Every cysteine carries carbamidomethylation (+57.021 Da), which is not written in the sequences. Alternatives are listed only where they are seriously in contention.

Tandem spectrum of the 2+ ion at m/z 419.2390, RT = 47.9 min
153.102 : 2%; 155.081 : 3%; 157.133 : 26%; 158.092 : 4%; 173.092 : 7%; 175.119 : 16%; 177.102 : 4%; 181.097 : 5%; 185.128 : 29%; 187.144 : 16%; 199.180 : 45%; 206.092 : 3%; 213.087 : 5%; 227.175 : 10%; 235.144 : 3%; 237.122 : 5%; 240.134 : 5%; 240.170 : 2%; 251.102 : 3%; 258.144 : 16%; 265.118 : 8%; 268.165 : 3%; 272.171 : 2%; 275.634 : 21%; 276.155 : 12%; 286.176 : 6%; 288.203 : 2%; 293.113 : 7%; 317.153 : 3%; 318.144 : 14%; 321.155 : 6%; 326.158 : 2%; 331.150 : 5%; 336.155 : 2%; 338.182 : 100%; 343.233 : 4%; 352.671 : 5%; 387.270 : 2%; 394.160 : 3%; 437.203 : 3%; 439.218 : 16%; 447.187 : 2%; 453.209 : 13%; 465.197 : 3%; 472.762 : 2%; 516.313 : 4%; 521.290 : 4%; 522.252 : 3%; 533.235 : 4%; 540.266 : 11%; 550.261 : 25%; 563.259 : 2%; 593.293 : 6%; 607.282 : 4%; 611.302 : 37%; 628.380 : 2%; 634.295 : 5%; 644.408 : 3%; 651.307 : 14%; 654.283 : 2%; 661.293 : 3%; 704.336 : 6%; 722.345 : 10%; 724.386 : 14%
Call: LLATYEK
Confidence: 0.99
Formula: C39H64N8O12; Error: -1.1 ppm; Share of listed intensity explained: 31%; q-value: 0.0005; Protein: FeS assembly protein SufB (sufB, Q5LRV0); Protein positions: 117-123
Peak labels:
199.18,a2
227.18,b2
258.14,y2-H2O
276.16,y2
318.14,int ATY-H2O
336.16,int ATY
394.16,int TYE
439.22,y3
465.20,int ATYE
522.25,y4-H2O
540.27,y4
593.29,y5-H2O
611.30,y5
724.39,y6
Further peaks fit a co-eluting peptide: LATPDYR (2+, m/z 418.22): y1 175.12, b2 185.13, b3 286.18, y2 338.18, y3 453.21, y4 550.26, y5 651.31, y6 722.35

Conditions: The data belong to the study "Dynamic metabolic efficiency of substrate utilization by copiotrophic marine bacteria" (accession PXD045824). The study's record names Alteromonas macleodii and Ruegeria pomeroyi DSS-3. Sample conditions: strain: DSS-3; material: cells; medium: acetate. Digestion was done with trypsin. Instrument used: Orbitrap Fusion.